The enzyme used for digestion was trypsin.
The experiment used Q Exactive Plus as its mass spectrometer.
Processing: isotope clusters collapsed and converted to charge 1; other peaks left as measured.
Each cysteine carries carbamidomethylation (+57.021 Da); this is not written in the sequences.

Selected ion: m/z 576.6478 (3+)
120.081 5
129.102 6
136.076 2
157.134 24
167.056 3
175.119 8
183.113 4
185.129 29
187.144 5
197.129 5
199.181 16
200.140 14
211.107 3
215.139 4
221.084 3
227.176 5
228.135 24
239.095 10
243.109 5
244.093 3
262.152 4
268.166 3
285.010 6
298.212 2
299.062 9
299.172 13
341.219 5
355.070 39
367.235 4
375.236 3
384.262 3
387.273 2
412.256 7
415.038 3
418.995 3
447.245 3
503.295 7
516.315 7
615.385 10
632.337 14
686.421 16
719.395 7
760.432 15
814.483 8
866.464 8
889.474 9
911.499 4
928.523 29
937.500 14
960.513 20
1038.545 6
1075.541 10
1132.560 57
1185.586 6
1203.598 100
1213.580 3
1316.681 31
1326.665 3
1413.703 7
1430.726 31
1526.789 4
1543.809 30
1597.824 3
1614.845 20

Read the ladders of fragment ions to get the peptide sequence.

Precursor: m/z 576.6478; charge: 3+; neutral mass: 1726.922 Da.

y-ion ladder, read starting at the C-terminus, from H2O plus a proton (19.018):
y1 175.119: +156.101 = R
y2 262.152: +87.033 = S
y3 375.236: +113.084 = L/I
y4 503.295: +128.059 = Q
y5 632.337: +129.042 = E
y6 760.432: +128.095 = K
y7 889.474: +129.042 = E
y8 960.513: +71.039 = A
y9 1075.541: +115.028 = D
y10 1132.560: +57.019 = G
y11 1203.598: +71.038 = A
y12 1316.681: +113.083 = L/I
y13 1430.726: +114.045 = N
y14 1543.809: +113.083 = L/I
y15 1614.845: +71.036 = A
Final y -> MH+: 113.08 = L/I

b series read N-terminus first; origin at a proton (1.007):
b2 185.129: +184.122 = tentatively A + L/I, order unknown
b3 298.212: +113.083 = L/I
b4 412.256: +114.044 = N

Peptide matched to the spectrum: IALNIAGDAEKEQLSR, computed mass 1726.921 Da. Telling L from I takes more than these masses.

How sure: 0.99
Annotation: {"y1": 175.119, "y2": 262.152, "y3": 375.236, "y4": 503.295, "y5": 632.337, "y6": 760.432, "y7": 889.474, "y8": 960.513, "y9": 1075.541, "y10": 1132.560, "y11": 1203.598, "y12": 1316.681, "y13": 1430.726, "y14": 1543.809, "y15": 1614.845, "b2": 185.129, "b3": 298.212, "b4": 412.256, "y11-H2O": 1185.586, "y13-NH3": 1413.703, "y14-NH3": 1526.789, "y15-NH3": 1597.824, "a2": 157.134, "a4": 384.262, "LN-CO internal": 200.140, "LN internal": 228.135, "AGD internal": 244.093, "ALN internal": 299.172, "LNI internal": 341.219}